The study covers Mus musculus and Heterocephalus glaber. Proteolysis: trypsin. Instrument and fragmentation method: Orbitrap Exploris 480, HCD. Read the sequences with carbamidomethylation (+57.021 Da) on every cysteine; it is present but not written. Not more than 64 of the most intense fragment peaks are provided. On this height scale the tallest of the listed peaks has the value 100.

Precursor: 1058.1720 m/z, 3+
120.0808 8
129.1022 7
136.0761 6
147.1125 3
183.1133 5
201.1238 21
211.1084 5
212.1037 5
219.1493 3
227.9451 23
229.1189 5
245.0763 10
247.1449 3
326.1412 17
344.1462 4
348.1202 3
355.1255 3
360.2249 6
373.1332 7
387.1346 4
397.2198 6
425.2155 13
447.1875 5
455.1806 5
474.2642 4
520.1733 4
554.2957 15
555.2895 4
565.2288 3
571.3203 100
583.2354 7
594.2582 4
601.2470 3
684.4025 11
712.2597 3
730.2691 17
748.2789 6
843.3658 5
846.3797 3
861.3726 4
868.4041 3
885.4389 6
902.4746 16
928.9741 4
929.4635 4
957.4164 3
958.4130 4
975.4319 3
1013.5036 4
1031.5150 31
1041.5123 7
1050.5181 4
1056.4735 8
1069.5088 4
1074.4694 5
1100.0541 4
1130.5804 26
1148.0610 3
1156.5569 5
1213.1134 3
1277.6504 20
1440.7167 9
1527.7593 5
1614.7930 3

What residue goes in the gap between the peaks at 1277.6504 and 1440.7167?
A difference of 163.0663 is observed; it matches tyrosine (Y), residue mass 163.0633.

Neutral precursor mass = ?
First m/z − 1.00728, then × 3: 3171.494 Da.

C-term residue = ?
It is lysine (K).

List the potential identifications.
EVDEQM(+15.99)LNVQNKNSSYFVEWIPNNMK
Certainty: 90%

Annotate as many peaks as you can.
F immonium 120.0808
y1-H2O 129.1022
Y immonium 136.0761
y1 147.1125
a2 201.1238
b2-H2O 211.1084
int(PN) 212.1037
int(FV-CO) 219.1493
b2 229.1189
int(DE) 245.0763
int(FV) 247.1449
b3-H2O 326.1412
b3 344.1462
b4-H2O 455.1806
int(DEQM(+15.99)) 520.1733
b5-H2O 583.2354
b5 601.2470
b6-H2O 730.2691
b6 748.2789
b7-H2O 843.3658
b7 861.3726
y7-NH3 885.4389
y7 902.4746
y15++ 928.9741
b8-H2O 957.4164
b8-H2O M+1 958.4130
b8 975.4319
y8-H2O 1013.5036
y8 1031.5150
y17-NH3++ 1041.5123
b9-H2O 1056.4735
b9 1074.4694
y9 1130.5804
y19-NH3++ 1148.0610
y19++ 1156.5569
y20++ 1213.1134
y10 1277.6504
y11 1440.7167
y12 1527.7593
y13 1614.7930